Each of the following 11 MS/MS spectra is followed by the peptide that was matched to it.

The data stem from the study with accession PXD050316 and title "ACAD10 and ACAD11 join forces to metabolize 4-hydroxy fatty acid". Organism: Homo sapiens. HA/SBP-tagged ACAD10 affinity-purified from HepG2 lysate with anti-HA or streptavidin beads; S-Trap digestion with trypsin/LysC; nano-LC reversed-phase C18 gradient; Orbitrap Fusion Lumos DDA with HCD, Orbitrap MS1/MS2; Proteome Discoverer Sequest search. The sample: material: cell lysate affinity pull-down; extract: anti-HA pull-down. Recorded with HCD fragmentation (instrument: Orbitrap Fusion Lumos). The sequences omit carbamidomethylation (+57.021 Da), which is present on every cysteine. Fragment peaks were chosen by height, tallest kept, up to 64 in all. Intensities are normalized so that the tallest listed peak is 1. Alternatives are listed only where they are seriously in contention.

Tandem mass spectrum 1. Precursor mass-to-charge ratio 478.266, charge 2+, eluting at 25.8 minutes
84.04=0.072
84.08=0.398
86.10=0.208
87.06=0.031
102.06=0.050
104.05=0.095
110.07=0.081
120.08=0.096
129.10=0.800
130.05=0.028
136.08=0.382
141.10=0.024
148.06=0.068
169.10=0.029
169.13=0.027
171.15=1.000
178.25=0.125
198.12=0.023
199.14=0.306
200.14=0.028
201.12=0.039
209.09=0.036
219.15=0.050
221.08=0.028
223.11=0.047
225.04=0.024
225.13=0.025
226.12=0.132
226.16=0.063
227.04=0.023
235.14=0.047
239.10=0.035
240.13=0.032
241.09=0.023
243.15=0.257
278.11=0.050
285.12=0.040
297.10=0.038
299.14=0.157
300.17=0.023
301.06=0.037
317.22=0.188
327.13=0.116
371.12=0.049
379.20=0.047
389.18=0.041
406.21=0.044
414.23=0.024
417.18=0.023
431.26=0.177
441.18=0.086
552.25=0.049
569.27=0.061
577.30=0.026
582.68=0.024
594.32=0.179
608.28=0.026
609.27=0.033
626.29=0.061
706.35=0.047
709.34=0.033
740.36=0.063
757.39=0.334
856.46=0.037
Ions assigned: y3 at 317.22; y4 at 431.26; y5 at 594.32; y6 at 757.39; y6²⁺ at 379.20; y7 at 856.46; b2 at 199.14; y4-NH3 at 414.23; y5-NH3 at 577.30; y6-NH3 at 740.36; a2 at 171.15; int. NK at 243.15; int. YN at 278.11; int. YY-CO at 299.14; int. NKG at 300.17; int. YY at 327.13; int. YNK at 406.21; int. YYN at 441.18; int. YYNK at 569.27; imm(K-NH3) at 84.08; imm(L/I) at 86.10; imm(N) at 87.06; imm(Y) at 136.08
Top candidate: VVYYNKGL (99%)
Elemental formula: C46H70N10O12
Calculated monoisotopic mass: 954.5175 Da
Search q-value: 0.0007
Source protein: Sideroflexin-3 (SFXN3, Q9BWM7)
Neutral mass: 954.517 Da
Order not fixed by the main ion series: K6-L8

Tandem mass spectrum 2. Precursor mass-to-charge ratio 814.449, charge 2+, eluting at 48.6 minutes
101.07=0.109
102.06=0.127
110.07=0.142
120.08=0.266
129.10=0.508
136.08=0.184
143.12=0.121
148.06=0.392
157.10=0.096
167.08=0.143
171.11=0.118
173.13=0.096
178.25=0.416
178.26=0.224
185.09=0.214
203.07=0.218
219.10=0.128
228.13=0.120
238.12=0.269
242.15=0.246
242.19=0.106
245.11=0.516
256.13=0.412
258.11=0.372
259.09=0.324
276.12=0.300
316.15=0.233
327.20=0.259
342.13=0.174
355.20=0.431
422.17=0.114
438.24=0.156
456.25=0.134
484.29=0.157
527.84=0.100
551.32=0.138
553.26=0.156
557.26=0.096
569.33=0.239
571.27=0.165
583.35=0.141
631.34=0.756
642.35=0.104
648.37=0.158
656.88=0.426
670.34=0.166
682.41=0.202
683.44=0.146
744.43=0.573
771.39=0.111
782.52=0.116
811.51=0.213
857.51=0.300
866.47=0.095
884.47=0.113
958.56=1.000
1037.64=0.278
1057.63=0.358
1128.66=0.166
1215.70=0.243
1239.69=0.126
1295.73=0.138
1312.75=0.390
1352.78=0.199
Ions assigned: y1 at 148.06; y2 at 276.12; y5 at 631.34; y6 at 744.43; y7 at 857.51; y8 at 958.56; y9 at 1057.63; y10 at 1128.66; y11 at 1215.70; y12 at 1312.75; y12²⁺ at 656.88; b2 at 203.07; b3 at 316.15; b6 at 571.27; b7 at 670.34; b8 at 771.39; b9 at 884.47; b12 at 1239.69; b13 at 1352.78; y2-H2O at 258.11; y2-NH3 at 259.09; y12-NH3 at 1295.73; y12-NH3²⁺ at 648.37; b6-H2O at 553.26; b9-H2O at 866.47; a7 at 642.35; int. AV-CO at 143.12; int. PS-CO at 157.10; int. PS-H2O at 167.08; int. AV at 171.11; int. PS at 185.09; int. NL at 228.13; int. PSA-H2O at 238.12; int. LQ at 242.15; int. LK at 242.19; int. PSA at 256.13; int. PSAV at 355.20; int. PSAVT at 456.25; int. KNLQ at 484.29; int. PSAVTL at 569.33; imm(Q) at 101.07; imm(E) at 102.06
Top candidate: SDLPSAVTLLKNLQE (99%)
Elemental formula: C71H122N18O25
Calculated monoisotopic mass: 1626.8829 Da
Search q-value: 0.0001
Source protein: Neuroguidin (NGDN, Q8NEJ9)
Neutral mass: 1626.883 Da
Order not fixed by the main ion series: S1-D2, K11-N12

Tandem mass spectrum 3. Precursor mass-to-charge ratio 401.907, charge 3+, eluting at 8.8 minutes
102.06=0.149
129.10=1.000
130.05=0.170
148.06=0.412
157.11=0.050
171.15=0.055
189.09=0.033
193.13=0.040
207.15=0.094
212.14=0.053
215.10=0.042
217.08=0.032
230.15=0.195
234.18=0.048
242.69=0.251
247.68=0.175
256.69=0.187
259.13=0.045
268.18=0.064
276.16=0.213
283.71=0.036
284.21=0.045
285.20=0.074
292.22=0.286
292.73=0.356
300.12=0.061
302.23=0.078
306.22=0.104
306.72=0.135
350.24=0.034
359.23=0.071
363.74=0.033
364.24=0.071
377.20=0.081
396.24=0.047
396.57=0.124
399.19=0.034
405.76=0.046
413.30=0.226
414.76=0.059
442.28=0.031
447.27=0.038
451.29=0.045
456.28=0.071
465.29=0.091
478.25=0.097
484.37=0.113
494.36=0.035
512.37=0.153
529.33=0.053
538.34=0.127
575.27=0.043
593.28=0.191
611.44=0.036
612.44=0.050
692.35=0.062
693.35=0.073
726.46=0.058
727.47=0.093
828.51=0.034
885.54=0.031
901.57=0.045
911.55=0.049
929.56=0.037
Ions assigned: y1 at 148.06; y2 at 276.16; y3 at 377.20; y4 at 478.25; y5 at 593.28; y6 at 692.35; b2 at 285.20; b3 at 413.30; b3²⁺ at 207.15; b4 at 512.37; b4²⁺ at 256.69; b5 at 611.44; b5²⁺ at 306.22; b6 at 726.46; b6²⁺ at 363.74; y1-H2O at 130.05; y2-NH3 at 259.13; y5-H2O at 575.27; b2-NH3 at 268.18; b4-H2O at 494.36; b4-H2O²⁺ at 247.68; a4 at 484.37; imm(E) at 102.06
Top candidate: RKKVVDTTKE (99%)
Elemental formula: C51H94N16O17
Calculated monoisotopic mass: 1202.6983 Da
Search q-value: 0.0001
Source protein: Treacle protein (TCOF1, Q13428)
Neutral mass: 1202.699 Da
Order not fixed by the main ion series: R1-K2

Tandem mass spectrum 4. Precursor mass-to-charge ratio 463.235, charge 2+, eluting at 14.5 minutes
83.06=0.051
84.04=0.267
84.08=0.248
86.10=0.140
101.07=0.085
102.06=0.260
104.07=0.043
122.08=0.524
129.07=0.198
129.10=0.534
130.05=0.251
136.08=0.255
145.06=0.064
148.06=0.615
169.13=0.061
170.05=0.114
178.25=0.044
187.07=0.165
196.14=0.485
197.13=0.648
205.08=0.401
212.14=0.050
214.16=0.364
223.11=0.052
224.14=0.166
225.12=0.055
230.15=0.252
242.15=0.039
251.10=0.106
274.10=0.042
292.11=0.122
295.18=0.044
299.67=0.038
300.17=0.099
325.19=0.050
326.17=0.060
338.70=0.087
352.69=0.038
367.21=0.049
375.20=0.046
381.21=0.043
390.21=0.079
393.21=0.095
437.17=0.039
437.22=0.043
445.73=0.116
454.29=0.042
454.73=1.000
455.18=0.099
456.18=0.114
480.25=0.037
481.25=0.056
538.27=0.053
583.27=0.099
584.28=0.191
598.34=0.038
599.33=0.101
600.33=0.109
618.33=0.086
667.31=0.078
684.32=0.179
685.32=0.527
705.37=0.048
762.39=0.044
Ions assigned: y1 at 148.06; y2 at 205.08; y3 at 292.11; y4 at 455.18; y5 at 583.27; y6 at 684.32; b2 at 242.15; y1-H2O at 130.05; y2-H2O at 187.07; y3-H2O at 274.10; y4-H2O at 437.17; b2-H2O at 224.14; b2-NH3 at 225.12; b3-H2O at 325.19; b3-NH3 at 326.17; a1 at 101.07; a2 at 214.16; int. TKY-H2O at 375.20; int. TKY at 393.21; int. TKYS at 480.25; imm(E-H2O) at 84.04; imm(K-NH3) at 84.08; imm(L/I) at 86.10; imm(E) at 102.06; imm(Y) at 136.08
Top candidate: QITKYSGE (99%)
Elemental formula: C40H64N10O15
Calculated monoisotopic mass: 924.4553 Da
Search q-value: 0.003
Source protein: Glutamyl endopeptidase (sspA, P0C1U8)
Neutral mass: 924.455 Da
Order not fixed by the main ion series: Q1-I2

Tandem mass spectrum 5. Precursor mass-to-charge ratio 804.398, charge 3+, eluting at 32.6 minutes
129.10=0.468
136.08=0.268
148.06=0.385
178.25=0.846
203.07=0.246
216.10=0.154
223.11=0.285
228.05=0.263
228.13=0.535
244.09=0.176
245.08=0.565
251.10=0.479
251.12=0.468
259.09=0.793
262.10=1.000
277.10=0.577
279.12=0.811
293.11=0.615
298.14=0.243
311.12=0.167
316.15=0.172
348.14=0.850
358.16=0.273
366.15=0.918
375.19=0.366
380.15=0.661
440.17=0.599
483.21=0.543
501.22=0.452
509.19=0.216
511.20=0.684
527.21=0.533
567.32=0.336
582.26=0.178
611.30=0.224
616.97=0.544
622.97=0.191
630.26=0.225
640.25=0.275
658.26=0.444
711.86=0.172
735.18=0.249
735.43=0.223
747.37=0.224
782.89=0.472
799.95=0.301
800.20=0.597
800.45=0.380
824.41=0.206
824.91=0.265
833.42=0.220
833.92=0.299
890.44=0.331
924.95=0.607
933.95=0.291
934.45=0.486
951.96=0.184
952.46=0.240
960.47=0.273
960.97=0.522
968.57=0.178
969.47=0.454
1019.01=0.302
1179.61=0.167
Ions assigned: y1 at 148.06; y2 at 262.10; y3 at 375.19; b2 at 203.07; b3 at 316.15; b11 at 1179.61; b13²⁺ at 711.86; b14²⁺ at 747.37; b15²⁺ at 782.89; b16²⁺ at 833.42; b17²⁺ at 890.44; b18²⁺ at 933.95; b19²⁺ at 969.47; b20²⁺ at 1019.01; y2-H2O at 244.09; y2-NH3 at 245.08; y3-NH3 at 358.16; b3-H2O at 298.14; b16-H2O²⁺ at 824.41; b16-NH3²⁺ at 824.91; b18-H2O²⁺ at 924.95; b19-H2O²⁺ at 960.47; b19-NH3²⁺ at 960.97; b16²⁺ isotope at 833.92; b18²⁺ isotope at 934.45
Top candidate: DSLLSHKNANVQDAATNSAVLNE (99%)
Elemental formula: C99H163N31O39
Calculated monoisotopic mass: 2410.1724 Da
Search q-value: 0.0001
Source protein: Band 4.1-like protein 5 (EPB41L5, Q9HCM4)
Neutral mass: 2410.172 Da
Order not fixed by the main ion series: D1-S2, L4-V11, Q12-D13

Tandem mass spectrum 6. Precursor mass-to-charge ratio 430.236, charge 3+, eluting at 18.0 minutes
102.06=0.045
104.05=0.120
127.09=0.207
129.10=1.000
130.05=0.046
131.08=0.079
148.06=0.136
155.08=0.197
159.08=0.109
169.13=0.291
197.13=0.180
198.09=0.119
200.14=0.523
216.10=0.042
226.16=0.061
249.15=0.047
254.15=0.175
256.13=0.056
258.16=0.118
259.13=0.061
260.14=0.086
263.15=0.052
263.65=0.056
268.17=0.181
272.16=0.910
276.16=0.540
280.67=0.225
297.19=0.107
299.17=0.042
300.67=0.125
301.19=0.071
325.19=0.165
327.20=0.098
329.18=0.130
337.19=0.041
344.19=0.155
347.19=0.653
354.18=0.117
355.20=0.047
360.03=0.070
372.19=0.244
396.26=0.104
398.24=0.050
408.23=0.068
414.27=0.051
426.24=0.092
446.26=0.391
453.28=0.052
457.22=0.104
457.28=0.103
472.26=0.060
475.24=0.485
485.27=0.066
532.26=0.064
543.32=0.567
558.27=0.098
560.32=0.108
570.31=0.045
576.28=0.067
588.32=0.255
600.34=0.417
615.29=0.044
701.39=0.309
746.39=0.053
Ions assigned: y1 at 148.06; y2 at 276.16; y3 at 347.19; y4 at 446.26; y5 at 543.32; y5²⁺ at 272.16; y6 at 600.34; y6²⁺ at 300.67; y7 at 701.39; b2 at 260.14; b5 at 475.24; b6 at 588.32; b8 at 746.39; y1-H2O at 130.05; y2-NH3 at 259.13; y3-H2O at 329.18; y5-NH3²⁺ at 263.65; b5-H2O at 457.22; b6-H2O at 570.31; a6 at 560.32; int. GP-CO at 127.09; int. SA-CO at 131.08; int. GP at 155.08; int. SA at 159.08; int. PV-CO at 169.13; int. PV at 197.13; int. GSA-H2O at 198.09; int. AK at 200.14; int. GSA at 216.10; int. GPV at 254.15; int. TGP at 256.13; int. PVA at 268.17; int. GPVA at 325.19; int. KGSA at 344.19; int. TGPV at 355.20; int. PVAK at 396.26; imm(E) at 102.06; imm(M) at 104.05
Top candidate: MKGSAITGPVAKE (98%)
Elemental formula: C55H97N15O18S
Calculated monoisotopic mass: 1287.6857 Da
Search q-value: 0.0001
Source protein: Large ribosomal subunit protein uL14 (RPL23, P62829)
Neutral mass: 1287.686 Da
Order not fixed by the main ion series: M1-K2, G3-A5

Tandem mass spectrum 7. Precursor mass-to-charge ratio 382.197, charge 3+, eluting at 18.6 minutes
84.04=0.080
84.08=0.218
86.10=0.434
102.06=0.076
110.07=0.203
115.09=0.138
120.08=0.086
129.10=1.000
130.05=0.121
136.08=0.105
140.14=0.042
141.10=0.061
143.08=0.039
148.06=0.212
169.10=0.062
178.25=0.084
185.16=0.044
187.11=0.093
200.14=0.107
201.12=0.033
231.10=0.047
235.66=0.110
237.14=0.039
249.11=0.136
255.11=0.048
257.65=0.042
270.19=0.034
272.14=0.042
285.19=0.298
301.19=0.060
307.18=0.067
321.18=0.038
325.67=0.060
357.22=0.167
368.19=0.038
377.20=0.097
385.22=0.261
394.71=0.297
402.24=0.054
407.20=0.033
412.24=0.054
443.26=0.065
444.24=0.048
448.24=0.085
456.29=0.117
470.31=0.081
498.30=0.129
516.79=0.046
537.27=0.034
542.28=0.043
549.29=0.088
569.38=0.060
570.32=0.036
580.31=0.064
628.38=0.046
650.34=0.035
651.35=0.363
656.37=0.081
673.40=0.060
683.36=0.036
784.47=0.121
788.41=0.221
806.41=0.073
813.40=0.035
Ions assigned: y1 at 148.06; y4 at 580.31; y5 at 651.35; y6 at 788.41; y6²⁺ at 394.71; y7²⁺ at 444.24; y9²⁺ at 537.27; b2 at 143.08; y1-H2O at 130.05; a2 at 115.09; imm(E-H2O) at 84.04; imm(L/I) at 86.10; imm(E) at 102.06; imm(H) at 110.07; imm(Y) at 136.08
Top candidate: AADVHARYIE (99%)
Elemental formula: C50H77N15O16
Calculated monoisotopic mass: 1143.5673 Da
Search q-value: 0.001
Source protein: Desmoplakin (DSP, P15924)
Neutral mass: 1143.569 Da
Order not fixed by the main ion series: R7-I9

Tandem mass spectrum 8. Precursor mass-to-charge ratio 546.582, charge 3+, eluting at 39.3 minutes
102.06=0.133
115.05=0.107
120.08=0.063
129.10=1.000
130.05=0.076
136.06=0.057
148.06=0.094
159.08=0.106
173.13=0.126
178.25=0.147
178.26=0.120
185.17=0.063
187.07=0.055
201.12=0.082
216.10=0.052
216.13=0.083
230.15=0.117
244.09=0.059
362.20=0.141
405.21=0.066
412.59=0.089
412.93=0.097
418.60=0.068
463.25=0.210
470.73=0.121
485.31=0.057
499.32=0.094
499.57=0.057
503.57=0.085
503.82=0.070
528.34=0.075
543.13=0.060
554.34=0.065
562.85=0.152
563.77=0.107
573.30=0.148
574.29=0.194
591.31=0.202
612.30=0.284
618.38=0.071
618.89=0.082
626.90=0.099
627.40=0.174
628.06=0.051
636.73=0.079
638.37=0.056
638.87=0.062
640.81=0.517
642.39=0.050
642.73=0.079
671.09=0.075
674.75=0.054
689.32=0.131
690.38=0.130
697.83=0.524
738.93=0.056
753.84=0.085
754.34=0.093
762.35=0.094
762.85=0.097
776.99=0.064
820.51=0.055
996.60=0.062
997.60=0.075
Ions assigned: y1 at 148.06; y6²⁺ at 405.21; y7²⁺ at 470.73; y8²⁺ at 563.77; y9²⁺ at 612.30; y10²⁺ at 640.81; y11²⁺ at 697.83; y12²⁺ at 762.35; b2 at 115.05; b3 at 244.09; y1-H2O at 130.05; y11-NH3²⁺ at 689.32; y12-NH3²⁺ at 753.84; a3 at 216.10; imm(E) at 102.06; imm(F) at 120.08; y12-NH3²⁺ isotope at 754.34; y12²⁺ isotope at 762.85
Top candidate: GGENGPWMRFMRAE (99%)
Elemental formula: C70H104N22O20S2
Calculated monoisotopic mass: 1636.7239 Da
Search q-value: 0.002
Source protein: Acyl-CoA dehydrogenase family member 10 (ACAD10, Q6JQN1)
Neutral mass: 1636.724 Da
Order not fixed by the main ion series: R9-A13

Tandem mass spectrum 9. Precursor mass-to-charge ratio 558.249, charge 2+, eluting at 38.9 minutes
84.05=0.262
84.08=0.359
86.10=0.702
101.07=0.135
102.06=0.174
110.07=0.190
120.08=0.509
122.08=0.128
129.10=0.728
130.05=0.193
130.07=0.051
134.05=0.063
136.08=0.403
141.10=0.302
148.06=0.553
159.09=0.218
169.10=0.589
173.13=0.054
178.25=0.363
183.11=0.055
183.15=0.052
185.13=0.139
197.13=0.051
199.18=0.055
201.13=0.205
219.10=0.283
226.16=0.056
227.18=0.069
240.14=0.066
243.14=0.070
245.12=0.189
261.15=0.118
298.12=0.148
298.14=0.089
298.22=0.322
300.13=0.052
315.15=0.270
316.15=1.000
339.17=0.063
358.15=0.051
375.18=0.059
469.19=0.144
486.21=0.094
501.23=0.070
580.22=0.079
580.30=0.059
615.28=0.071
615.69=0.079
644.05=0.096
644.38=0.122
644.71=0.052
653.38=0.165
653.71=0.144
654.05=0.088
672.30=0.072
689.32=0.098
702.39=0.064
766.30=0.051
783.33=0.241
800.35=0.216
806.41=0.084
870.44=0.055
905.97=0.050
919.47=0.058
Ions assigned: y1 at 148.06; y2 at 219.10; y3 at 316.15; b2 at 315.15; b3 at 501.23; b4 at 615.28; b5 at 672.30; b6 at 800.35; y1-H2O at 130.05; y3-H2O at 298.14; b2-NH3 at 298.12; b6-NH3 at 783.33; int. NGQ at 300.13; int. WNG at 358.15; int. QWNG at 486.21; imm(E-H2O) at 84.05; imm(Q) at 101.07; imm(E) at 102.06; imm(W) at 159.09
Top candidate: WQWNGQPAE (99%)
Elemental formula: C51H66N14O15
Calculated monoisotopic mass: 1114.4832 Da
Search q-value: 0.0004
Neutral mass: 1114.483 Da
Order not fixed by the main ion series: W1-Q2

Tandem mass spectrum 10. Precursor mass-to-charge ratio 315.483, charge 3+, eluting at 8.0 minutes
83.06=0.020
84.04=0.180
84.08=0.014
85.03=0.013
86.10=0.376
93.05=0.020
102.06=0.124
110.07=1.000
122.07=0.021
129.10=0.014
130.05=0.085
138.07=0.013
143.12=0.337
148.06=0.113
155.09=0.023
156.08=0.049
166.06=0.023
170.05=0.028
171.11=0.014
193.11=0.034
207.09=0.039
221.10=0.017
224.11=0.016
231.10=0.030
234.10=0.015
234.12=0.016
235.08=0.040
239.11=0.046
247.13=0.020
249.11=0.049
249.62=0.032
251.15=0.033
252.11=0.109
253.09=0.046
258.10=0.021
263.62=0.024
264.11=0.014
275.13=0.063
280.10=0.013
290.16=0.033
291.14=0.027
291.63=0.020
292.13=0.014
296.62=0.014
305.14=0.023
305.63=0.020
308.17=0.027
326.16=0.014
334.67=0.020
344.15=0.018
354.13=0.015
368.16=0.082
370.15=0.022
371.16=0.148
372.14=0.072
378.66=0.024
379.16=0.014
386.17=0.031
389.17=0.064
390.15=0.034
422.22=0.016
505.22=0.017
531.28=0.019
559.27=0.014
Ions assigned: y1 at 148.06; y2 at 249.11; y3 at 386.17; b2 at 171.11; b3 at 308.17; b4 at 422.22; b5 at 559.27; y1-H2O at 130.05; y2-H2O at 231.10; y3-H2O at 368.16; y4-H2O at 505.22; y6-H2O²⁺ at 378.66; y6-NH3²⁺ at 379.16; b3-H2O at 290.16; a2 at 143.12; a5 at 531.28; int. HT-H2O at 221.10; int. HN-CO at 224.11; int. HT at 239.11; int. HH-CO at 247.13; int. LH at 251.15; int. HN at 252.11; int. HH at 275.13; int. HNH at 389.17; imm(E-H2O) at 84.04; imm(L/I) at 86.10; imm(E) at 102.06; imm(H) at 110.07
Top candidate: GLHNHHTE (99%)
Elemental formula: C39H57N15O13
Calculated monoisotopic mass: 943.4260 Da
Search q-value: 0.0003
Neutral mass: 943.427 Da
Order not fixed by the main ion series: G1-L2

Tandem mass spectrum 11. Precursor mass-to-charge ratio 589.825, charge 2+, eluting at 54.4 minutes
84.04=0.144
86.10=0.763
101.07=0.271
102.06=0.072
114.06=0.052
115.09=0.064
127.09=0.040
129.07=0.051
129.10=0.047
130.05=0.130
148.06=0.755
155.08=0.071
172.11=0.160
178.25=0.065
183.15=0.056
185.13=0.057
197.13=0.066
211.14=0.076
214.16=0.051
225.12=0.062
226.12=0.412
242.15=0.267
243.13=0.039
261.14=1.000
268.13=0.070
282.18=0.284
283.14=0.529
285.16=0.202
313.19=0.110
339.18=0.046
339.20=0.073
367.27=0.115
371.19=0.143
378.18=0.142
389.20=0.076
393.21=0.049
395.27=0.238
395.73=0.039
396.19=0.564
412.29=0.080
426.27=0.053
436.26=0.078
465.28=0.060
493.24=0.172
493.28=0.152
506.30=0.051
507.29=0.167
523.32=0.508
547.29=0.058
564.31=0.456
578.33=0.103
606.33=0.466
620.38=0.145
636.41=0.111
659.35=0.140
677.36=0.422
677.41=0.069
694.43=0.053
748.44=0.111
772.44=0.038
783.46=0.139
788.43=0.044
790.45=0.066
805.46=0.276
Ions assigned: y1 at 148.06; y2 at 261.14; y3 at 389.20; y7 at 783.46; b1 at 114.06; b3 at 268.13; b4 at 396.19; b5 at 493.24; b6 at 606.33; b7 at 677.36; b8 at 790.45; y1-H2O at 130.05; y2-H2O at 243.13; y3-H2O at 371.19; b4-H2O at 378.18; b7-H2O at 659.35; b8-H2O at 772.44; a6 at 578.33; int. GP-CO at 127.09; int. GP at 155.08; int. PL-CO at 183.15; int. LA at 185.13; int. PL at 211.14; int. LQ-CO at 214.16; int. PQ at 226.12; int. LQ at 242.15; int. PLA at 282.18; int. GPQ at 283.14; int. ALQ at 313.19; int. QPL at 339.20; int. PLAL at 395.27; int. LALQ at 426.27; int. PQPL at 436.26; int. PQPLA at 507.29; int. PLALQ at 523.32; int. PQPLAL at 620.38; int. PLALQL at 636.41; imm(E-H2O) at 84.04; imm(L/I) at 86.10; imm(Q) at 101.07; imm(E) at 102.06
Top candidate: (+42.01)-AGPQPLALQLE (99%)
Elemental formula: C53H87N13O17
Calculated monoisotopic mass: 1177.6343 Da
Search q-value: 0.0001
Source protein: Protein AATF (AATF, Q9NY61)
Neutral mass: 1177.635 Da
Order not fixed by the main ion series: G2-P3